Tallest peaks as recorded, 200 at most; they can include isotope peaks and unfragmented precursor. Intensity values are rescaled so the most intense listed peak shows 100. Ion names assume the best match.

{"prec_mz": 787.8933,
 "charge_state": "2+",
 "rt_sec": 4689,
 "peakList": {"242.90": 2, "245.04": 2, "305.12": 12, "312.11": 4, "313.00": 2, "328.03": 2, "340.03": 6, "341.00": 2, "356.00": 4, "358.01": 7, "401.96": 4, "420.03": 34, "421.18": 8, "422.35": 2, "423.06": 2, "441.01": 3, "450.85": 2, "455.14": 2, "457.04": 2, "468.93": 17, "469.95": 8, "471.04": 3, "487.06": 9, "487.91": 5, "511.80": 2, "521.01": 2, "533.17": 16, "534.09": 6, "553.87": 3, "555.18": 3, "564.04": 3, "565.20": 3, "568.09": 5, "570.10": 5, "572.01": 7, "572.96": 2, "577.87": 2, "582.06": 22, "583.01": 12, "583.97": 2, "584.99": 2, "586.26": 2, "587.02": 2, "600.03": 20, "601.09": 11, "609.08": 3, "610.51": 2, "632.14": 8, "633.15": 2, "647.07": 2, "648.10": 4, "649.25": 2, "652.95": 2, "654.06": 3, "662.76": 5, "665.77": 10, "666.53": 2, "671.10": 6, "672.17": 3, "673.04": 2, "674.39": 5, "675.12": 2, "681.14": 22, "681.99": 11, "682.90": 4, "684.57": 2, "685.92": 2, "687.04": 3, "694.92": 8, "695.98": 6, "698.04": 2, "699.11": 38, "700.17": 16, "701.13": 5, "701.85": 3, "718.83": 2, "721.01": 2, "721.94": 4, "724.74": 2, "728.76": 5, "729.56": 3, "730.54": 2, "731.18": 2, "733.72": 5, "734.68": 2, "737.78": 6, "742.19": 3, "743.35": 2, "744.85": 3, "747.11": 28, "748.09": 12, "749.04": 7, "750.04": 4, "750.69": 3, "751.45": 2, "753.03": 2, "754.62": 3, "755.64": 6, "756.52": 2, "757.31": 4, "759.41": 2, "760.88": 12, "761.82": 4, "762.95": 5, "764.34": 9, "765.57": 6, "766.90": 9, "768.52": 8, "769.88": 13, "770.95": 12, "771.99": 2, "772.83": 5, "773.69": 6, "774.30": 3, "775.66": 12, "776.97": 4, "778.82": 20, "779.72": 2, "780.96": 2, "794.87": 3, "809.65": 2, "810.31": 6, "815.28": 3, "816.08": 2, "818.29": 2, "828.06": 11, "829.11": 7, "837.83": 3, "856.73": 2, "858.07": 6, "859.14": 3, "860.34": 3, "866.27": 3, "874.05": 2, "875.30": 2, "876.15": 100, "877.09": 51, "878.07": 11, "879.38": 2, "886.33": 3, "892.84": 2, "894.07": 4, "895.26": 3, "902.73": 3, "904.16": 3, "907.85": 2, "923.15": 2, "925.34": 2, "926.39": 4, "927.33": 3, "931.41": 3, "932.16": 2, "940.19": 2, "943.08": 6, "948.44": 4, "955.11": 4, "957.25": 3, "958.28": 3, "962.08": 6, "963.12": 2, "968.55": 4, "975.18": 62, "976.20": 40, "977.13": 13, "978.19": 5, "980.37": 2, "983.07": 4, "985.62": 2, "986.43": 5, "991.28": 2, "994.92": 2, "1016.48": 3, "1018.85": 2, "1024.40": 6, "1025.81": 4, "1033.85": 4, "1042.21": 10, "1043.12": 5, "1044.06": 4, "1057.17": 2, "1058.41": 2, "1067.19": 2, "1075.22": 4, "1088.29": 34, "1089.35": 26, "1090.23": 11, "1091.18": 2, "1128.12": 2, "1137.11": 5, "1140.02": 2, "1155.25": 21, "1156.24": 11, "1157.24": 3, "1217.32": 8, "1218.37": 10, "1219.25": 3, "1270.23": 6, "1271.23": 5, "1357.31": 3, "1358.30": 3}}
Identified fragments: 305.12 is y3+; 358.01 is b3+; 420.03 is y4+; 421.18 is y4+ isotope; 468.93 is b4-H2O+; 487.06 is b4+; 533.17 is y5+; 534.09 is y5+ isotope; 572.01 is a5+; 582.06 is b5-H2O+; 600.03 is b5+; 632.14 is y6+; 633.15 is y6+ isotope; 665.77 is y12++; 671.10 is a6+; 681.14 is b6-H2O+; 681.99 is b6-H2O+ isotope; 699.11 is b6+; 700.17 is b6+ isotope; 747.11 is y7+; 748.09 is y7+ isotope; 778.82 is prec-H2O++; 828.06 is b7+; 829.11 is b7+ isotope; 876.15 is y8+; 877.09 is y8+ isotope; 943.08 is b8+; 957.25 is y9-H2O+; 975.18 is y9+; 976.20 is y9+ isotope; 1042.21 is b9+; 1043.12 is b9+ isotope; 1088.29 is y10+; 1089.35 is y10+ isotope; 1155.25 is b10+; 1156.24 is b10+ isotope; 1357.31 is b12+
Best match: EDLELVEDVLDSAK - 99%
Modifications: none | Molecular formula: C67H111N15O28 | Error: -0.2 ppm | Matched intensity: 53% | Bond coverage: 11 of 13

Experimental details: Protein digestion was performed with trypsin. Method used for fragmentation: CID. Fragment m/z values are accurate only to about 0.5.